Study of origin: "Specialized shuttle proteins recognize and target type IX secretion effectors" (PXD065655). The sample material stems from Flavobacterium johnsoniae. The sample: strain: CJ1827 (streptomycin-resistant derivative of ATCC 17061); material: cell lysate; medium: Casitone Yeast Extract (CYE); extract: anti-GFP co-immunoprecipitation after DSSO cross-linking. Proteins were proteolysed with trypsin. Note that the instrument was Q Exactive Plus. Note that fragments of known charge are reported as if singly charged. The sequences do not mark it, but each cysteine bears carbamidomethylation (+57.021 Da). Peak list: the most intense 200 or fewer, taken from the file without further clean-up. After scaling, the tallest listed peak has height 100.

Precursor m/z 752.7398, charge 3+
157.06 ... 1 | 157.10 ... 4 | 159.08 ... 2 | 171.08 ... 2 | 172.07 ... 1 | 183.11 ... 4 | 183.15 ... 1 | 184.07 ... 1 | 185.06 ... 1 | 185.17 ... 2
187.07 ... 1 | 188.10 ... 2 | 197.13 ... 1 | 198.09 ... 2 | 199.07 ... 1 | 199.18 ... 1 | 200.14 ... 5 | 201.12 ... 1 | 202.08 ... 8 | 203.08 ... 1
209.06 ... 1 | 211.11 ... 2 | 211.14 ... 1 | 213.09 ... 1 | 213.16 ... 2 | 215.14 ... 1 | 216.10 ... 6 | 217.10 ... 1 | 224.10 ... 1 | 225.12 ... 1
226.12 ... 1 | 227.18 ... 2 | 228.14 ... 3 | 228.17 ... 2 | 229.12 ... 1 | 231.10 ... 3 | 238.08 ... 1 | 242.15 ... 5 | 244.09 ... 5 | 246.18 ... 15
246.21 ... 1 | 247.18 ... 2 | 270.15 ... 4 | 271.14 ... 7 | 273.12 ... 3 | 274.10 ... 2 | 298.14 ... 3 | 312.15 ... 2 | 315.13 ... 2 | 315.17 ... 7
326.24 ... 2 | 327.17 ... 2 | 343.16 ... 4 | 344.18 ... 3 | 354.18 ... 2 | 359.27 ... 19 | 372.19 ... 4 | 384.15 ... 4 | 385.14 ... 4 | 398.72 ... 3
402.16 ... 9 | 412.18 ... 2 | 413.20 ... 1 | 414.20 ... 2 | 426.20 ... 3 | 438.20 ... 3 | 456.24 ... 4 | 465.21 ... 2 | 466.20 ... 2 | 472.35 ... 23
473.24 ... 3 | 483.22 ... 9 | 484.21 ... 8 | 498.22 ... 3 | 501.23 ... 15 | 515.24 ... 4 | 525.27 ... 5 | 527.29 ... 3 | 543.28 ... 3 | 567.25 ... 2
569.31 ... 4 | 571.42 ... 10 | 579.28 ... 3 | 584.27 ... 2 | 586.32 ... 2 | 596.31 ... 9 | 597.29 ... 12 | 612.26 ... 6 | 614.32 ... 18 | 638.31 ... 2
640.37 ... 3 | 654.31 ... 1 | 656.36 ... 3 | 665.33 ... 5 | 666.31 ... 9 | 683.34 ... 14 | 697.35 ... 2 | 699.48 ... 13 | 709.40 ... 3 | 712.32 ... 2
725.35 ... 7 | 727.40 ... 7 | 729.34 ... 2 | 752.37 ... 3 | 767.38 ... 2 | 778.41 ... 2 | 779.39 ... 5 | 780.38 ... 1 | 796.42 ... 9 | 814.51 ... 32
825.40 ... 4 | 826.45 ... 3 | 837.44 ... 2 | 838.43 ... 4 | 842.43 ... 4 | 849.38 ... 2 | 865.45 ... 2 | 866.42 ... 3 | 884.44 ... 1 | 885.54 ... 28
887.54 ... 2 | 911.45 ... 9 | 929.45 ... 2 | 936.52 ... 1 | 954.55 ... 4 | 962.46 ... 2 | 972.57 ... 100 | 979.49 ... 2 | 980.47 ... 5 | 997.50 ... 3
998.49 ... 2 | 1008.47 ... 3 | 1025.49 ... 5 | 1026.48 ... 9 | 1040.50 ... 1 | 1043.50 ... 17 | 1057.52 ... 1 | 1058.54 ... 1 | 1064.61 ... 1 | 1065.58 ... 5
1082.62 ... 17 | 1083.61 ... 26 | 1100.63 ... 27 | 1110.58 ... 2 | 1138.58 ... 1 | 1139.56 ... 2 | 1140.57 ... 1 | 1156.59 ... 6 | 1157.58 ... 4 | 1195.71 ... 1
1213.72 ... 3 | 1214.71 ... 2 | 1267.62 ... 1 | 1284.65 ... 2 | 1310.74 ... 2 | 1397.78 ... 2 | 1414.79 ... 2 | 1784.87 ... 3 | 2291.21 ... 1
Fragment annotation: {"972.57": "y9", "814.51": "y7", "885.54": "y8", "1100.63": "y10", "1083.61": "y10-NH3", "472.35": "y4", "359.27": "y3", "614.32": "b6", "1043.50": "b10", "1082.62": "y10-H2O", "501.23": "b5", "246.18": "y2", "699.48": "y6", "597.29": "b6-NH3", "571.42": "y5", "911.45": "b9-H2O", "596.31": "b6-H2O", "402.16": "GNTE internal", "483.22": "b5-H2O", "1026.48": "b10-NH3", "202.08": "SN internal", "484.21": "b5-NH3", "315.17": "ISN internal", "271.14": "b3", "1156.59": "b11", "216.10": "NT internal", "1025.49": "b10-H2O", "244.09": "DQ internal", "200.14": "NL-CO internal", "242.15": "LQ internal", "842.43": "b8", "372.19": "b4", "343.16": "DQV internal", "825.40": "b8-NH3", "183.11": "IS-H2O internal", "157.10": "b2", "1784.87": "b17", "228.14": "NL internal", "473.24": "a5", "231.10": "TE internal", "273.12": "GNT internal", "1213.72": "y11", "344.18": "TEL internal", "198.09": "NT-H2O internal", "414.20": "ADQV internal", "712.32": "b7-NH3", "274.10": "SAD internal", "354.18": "b4-H2O", "315.13": "ADQ internal", "1284.65": "b12", "185.17": "VL-CO internal", "586.32": "a6", "729.34": "b7", "228.17": "y2-H2O", "213.16": "VL internal", "211.11": "LS[Formyl]-H2O internal", "159.08": "SA internal", "247.18": "y2 iso1", "326.24": "VLL internal", "1139.56": "b11-NH3", "1414.79": "y13", "188.10": "NT-CO internal", "227.18": "LL internal", "1310.74": "y12-NH3", "929.45": "b9", "201.12": "IS internal", "184.07": "SN-H2O internal", "1138.58": "b11-H2O", "172.07": "GN internal", "1195.71": "y11-H2O", "1267.62": "b12-NH3", "213.09": "TE-H2O internal", "229.12": "LS[Formyl] internal", "203.08": "SN internal iso1", "187.07": "AD internal", "217.10": "NT internal iso1", "199.18": "LL-CO internal"}
Candidate: VGNTELS[Formyl]ISNLQSADQVLLVK
Assignment confidence: 0.85
Runners-up: VGNTELSIS[Formyl]NLQSADQVLLVK, probability 0.05
Monoisotopic mass: 2255.2009 Da
Intensity explained: 72%
Backbone bonds with an ion: 18 of 20
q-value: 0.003
Source protein: T9SS sorting signal type C domain-containing protein (SAMN05444388_1341, A0A1M5WDX0)
Taxon: Flavobacterium johnsoniae
Order not shown by the fragments: V1-G2, V20-K21